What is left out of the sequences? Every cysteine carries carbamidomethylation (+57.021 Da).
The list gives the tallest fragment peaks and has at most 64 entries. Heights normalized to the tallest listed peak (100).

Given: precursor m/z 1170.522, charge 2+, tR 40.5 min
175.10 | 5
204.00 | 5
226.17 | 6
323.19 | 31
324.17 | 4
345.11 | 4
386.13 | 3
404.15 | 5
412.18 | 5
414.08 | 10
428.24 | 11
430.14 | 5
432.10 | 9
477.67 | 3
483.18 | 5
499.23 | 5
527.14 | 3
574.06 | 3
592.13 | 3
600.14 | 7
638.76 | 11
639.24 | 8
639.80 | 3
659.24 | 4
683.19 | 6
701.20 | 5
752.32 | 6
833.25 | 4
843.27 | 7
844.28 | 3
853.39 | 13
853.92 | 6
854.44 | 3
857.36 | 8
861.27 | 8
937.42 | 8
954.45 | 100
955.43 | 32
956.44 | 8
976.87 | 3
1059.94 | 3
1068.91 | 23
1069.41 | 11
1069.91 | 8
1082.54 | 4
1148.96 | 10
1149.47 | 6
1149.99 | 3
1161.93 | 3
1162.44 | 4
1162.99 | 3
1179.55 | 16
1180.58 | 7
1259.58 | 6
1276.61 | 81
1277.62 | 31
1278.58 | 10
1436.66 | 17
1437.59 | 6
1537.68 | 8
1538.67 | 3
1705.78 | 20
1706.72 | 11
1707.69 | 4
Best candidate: (+43.01)-CPSSCPATCPPKPPTCAPGVR
Conf.: 85%
Mods: carbamylation on the N-terminus
Molecular formula: C95H154N30O31S4
Calculated monoisotopic mass: 2339.0279 Da
Intensity explained: 65%
Bonds covered: 14 of 20
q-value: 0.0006
Peak identities: 175.10: y1 | 204.00: b1 | 428.24: y4 | 499.23: y5 | 638.76: y12^2+ | 659.24: y6 | 853.39: y16^2+ | 857.36: y8 | 937.42: y9-NH3 | 954.45: y9 | 955.43: y9 iso1 | 976.87: y18^2+ | 1059.94: y20-H2O^2+ | 1068.91: y20^2+ | 1082.54: y10 | 1179.55: y11 | 1180.58: y11 iso1 | 1259.58: y12-NH3 | 1276.61: y12 | 1277.62: y12 iso1 | 1436.66: y13 | 1437.59: y13 iso1 | 1537.68: y14 | 1538.67: y14 iso1 | 1705.78: y16 | 1706.72: y16 iso1

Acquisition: Protease used: trypsin. Precursors were fragmented using HCD. Expect fragment mass errors of up to 0.5 m/z.